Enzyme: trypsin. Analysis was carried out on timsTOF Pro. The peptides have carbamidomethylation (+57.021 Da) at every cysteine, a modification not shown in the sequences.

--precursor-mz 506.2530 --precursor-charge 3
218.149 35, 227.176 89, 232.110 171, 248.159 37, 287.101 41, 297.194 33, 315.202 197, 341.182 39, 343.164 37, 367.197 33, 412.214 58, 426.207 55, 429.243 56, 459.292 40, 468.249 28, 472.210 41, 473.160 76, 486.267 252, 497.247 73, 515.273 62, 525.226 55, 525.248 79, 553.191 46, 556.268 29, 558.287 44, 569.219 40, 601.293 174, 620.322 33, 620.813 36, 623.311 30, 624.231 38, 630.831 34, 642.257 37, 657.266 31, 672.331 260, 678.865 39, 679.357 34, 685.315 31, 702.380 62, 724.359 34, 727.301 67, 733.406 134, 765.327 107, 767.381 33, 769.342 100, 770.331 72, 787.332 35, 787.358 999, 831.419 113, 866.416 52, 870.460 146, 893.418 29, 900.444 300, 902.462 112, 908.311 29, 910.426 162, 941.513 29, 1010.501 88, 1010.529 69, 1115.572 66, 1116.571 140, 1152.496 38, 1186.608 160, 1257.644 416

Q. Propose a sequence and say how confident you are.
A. CVAASSAHSGELVTK (confidence 99%)

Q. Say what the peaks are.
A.
mz,ion
232.11,a(2)
248.16,y(2)
558.29,y(11)²⁺
620.32,y(13)-H2O²⁺
620.81,y(13)-NH3²⁺
678.87,y(14)²⁺
733.41,y(7)
870.46,y(8)
941.51,y(9)
1010.53,y(10)-H2O
1115.57,y(11)
1152.50,b(12)-H2O
1186.61,y(12)
1257.64,y(13)

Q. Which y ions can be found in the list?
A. y2, y7, y8, y9, y11, y12, y13 and y14.

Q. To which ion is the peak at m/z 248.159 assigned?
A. The ion observed at m/z 248.159 is y(2). It represents the last 2 residues (TK), charge 1+.